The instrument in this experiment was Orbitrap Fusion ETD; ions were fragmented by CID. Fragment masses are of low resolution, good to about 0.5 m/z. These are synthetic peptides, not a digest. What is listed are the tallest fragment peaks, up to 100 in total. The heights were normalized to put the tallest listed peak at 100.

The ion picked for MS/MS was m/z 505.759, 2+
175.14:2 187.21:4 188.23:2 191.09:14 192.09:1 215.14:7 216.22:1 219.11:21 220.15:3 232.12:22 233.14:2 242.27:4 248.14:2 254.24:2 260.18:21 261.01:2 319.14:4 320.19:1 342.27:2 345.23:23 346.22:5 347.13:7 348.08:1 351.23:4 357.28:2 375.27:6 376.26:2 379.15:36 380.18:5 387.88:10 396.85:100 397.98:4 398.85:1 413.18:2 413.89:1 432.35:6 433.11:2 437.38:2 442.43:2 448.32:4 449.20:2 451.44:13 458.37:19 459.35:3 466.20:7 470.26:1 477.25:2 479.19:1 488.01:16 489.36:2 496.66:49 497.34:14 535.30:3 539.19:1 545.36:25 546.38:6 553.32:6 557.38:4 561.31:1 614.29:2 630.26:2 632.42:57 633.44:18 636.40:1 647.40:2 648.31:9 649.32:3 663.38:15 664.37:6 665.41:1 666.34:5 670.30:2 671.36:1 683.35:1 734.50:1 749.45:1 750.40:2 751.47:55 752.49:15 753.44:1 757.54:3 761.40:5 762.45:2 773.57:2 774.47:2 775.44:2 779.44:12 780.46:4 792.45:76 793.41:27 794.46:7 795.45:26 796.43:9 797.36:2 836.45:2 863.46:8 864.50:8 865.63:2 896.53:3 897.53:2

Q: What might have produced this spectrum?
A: FAC(cam)SSILGR
Posterior probability: 0.99

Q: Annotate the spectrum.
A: y1 (175.14), a2 (191.09), y2-NH3 (215.14), b2 (219.11), y2 (232.12), y3 (345.23), a3 (351.23), b3 (379.15), b3 iso1 (380.18), y7-H2O++ (387.88), y7++ (396.85), y8++ (432.35), y4 (458.37), y4 iso1 (459.35), b4 (466.20), parent-H2O++ (496.66), b5-H2O (535.30), y5 (545.36), y5 iso1 (546.38), b5 (553.32), y6 (632.42), y6 iso1 (633.44), b6-H2O (648.31), b6-H2O iso1 (649.32), b6 (666.34), b7-H2O (761.40), b7-H2O iso1 (762.45), y7-H2O (774.47), b7 (779.44), b7 iso1 (780.46), y7 (792.45), y7 iso1 (793.41), y8 (863.46)

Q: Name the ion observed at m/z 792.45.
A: Ion: y7. m/z: 792.45. Corresponds to the last 7 residues (CSSILGR), charge 1+.

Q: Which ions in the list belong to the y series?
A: y1, y2, y3, y4, y5, y6, y7 and y8.

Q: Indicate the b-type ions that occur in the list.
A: b2, b3, b4, b5, b6 and b7.

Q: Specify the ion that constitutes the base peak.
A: m/z 396.85 represents y7++, namely the last 7 residues (CSSILGR), charge 2+.